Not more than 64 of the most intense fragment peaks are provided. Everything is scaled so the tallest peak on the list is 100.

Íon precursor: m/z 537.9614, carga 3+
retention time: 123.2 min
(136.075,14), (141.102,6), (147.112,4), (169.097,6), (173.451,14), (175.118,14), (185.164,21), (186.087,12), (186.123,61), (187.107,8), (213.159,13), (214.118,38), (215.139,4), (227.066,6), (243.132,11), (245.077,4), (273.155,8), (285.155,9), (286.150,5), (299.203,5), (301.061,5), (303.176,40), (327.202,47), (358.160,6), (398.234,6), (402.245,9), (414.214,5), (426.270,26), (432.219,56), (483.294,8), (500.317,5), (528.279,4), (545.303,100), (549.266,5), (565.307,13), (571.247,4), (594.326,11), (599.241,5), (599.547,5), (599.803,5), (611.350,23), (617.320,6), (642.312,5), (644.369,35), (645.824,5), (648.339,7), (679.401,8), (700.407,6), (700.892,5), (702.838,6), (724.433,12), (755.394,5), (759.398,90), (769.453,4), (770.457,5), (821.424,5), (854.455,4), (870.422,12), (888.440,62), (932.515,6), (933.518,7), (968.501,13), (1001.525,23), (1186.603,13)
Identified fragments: 175.118 is y1, 303.176 is y2, 432.219 is y3, 545.303 is y4, 273.155 is y4^2, 644.369 is y5, 759.398 is y6, 888.440 is y7, 1001.525 is y8, 1186.603 is y10, 214.118 is b2, 327.202 is b3, 426.270 is b4, 483.294 is b5, 611.350 is b6, 724.433 is b7, 968.501 is b9, 286.150 is y2-NH3, 528.279 is y4-NH3, 870.422 is y7-H2O, 594.326 is b6-NH3, 186.123 is a2, 185.164 is internal-VL-CO, 186.087 is internal-GQ, 213.159 is internal-VL, 215.139 is internal-IE-CO, 227.066 is internal-ED-H2O, 243.132 is internal-IE, 245.077 is internal-ED, 285.155 is internal-VGQ, 358.160 is internal-IED
Proposed sequence: NVLVGQIEDVIEQR 99%
Mods: none | Precursor error: -0.3 ppm | Share of listed intensity explained: 79% | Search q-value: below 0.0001 | Protein: Phenylalanine--tRNA ligase beta subunit (pheT, C0D4Q7) | Neutral mass: 1610.862 Da | Residues the ladder does not order: N1-V2

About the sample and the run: Experimental condition: material: cell lysate; treatment: vehicle (DMSO); time: 4 h. Cleaved with trypsin. Recorded on Orbitrap Fusion.